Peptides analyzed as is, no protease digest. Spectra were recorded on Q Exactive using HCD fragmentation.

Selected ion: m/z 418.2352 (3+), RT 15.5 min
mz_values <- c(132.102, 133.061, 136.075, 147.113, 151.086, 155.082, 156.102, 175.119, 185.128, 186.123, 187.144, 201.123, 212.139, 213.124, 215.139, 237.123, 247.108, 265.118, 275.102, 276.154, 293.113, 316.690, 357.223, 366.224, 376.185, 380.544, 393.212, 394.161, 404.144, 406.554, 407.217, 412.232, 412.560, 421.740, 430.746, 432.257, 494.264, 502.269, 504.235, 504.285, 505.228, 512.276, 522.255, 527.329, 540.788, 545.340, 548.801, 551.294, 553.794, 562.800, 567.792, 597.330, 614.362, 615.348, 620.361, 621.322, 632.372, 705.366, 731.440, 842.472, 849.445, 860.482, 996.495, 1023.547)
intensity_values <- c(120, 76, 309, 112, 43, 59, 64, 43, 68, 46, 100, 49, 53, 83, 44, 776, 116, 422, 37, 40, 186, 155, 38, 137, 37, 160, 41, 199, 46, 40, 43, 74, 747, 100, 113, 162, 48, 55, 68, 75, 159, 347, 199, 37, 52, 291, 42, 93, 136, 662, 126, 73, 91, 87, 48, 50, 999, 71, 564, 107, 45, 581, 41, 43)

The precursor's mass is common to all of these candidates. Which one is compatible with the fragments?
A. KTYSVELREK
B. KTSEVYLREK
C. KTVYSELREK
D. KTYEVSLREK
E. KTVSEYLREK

Final answer: D, KTYEVSLREK.

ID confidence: 0.99
Annotation: 136.075 is immonium Y, 147.113 is y1, 201.123 is internal SL, 212.139 is b2-H2O, 213.124 is b2-NH3, 237.123 is internal TY-CO, 247.108 is internal TY-H2O, 265.118 is internal TY, 275.102 is internal YE-H2O, 276.154 is y2, 293.113 is internal YE, 316.690 is y5++, 357.223 is y6-H2O++, 366.224 is y6++, 376.185 is b3-NH3, 393.212 is b3, 394.161 is internal TYE, 412.232 is prec-H2O+++, 412.560 is prec-NH3+++, 421.740 is y7-H2O++, 430.746 is y7++, 432.257 is y3, 494.264 is a4, 505.228 is b4-NH3, 512.276 is y8++, 522.255 is b4, 527.329 is y4-H2O, 545.340 is y4, 553.794 is b9++, 562.800 is y9++, 614.362 is y5-H2O, 615.348 is y5-NH3, 621.322 is b5, 632.372 is y5, 731.440 is y6, 842.472 is y7-H2O, 860.482 is y7, 1023.547 is y8